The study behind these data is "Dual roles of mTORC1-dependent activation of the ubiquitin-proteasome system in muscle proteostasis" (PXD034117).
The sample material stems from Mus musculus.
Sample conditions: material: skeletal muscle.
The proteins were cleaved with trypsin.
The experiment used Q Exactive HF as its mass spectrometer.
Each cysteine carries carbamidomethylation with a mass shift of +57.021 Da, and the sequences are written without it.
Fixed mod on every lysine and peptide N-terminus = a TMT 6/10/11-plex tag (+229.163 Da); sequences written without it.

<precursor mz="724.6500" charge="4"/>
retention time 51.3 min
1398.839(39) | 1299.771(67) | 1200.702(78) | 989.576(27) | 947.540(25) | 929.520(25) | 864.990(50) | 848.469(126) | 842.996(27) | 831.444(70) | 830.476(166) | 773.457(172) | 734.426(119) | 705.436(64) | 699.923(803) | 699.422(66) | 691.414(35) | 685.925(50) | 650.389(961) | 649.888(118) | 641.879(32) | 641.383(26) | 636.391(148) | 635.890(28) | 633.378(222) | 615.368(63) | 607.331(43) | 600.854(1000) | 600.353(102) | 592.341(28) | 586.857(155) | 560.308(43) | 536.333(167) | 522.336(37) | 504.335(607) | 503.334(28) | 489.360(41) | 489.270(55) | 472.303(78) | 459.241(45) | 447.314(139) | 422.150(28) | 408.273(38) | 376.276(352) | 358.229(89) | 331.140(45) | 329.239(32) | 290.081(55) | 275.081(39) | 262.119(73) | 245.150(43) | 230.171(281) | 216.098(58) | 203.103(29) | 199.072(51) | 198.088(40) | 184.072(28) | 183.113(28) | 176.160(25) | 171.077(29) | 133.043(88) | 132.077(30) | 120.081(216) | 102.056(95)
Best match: VKEQQEVVFNCEVNTEGAK (90%)
Molecular formula: C117[13C]12H210N29[15N]3O40S
Precursor error: +10.1 ppm
Backbone bonds with an ion: 16 of 18
Protein: Titin (Ttn, A2ASS6)
Protein positions: 14440-14458
Species: Mus musculus
Labelled peaks: 102.056 = immonium E; 120.081 = immonium F; 133.043 = immonium C(cam); 198.088 = internal-NT-H2O; 216.098 = internal-NT; 230.171 = intact tag; 262.119 = internal-FN; 275.081 = internal-NC; 290.081 = internal-CE; 329.239 = b1; 376.276 = y1; 408.273 = b3++; 422.150 = internal-FNC; 447.314 = y2; 472.303 = b4++; 504.335 = y3; 536.333 = b5++; 592.341 = b6-NH3++; 600.854 = b6++; 615.368 = y4-H2O; 633.378 = y4; 641.383 = b7-H2O++; 641.879 = b7-NH3++; 650.389 = b7++; 691.414 = b8-NH3++; 699.923 = b8++; 734.426 = y5; 773.457 = b9++; 830.476 = b10++; 831.444 = y6-NH3; 848.469 = y6; 929.520 = y7-H2O; 947.540 = y7; 1200.702 = b6; 1299.771 = b7; 1398.839 = b8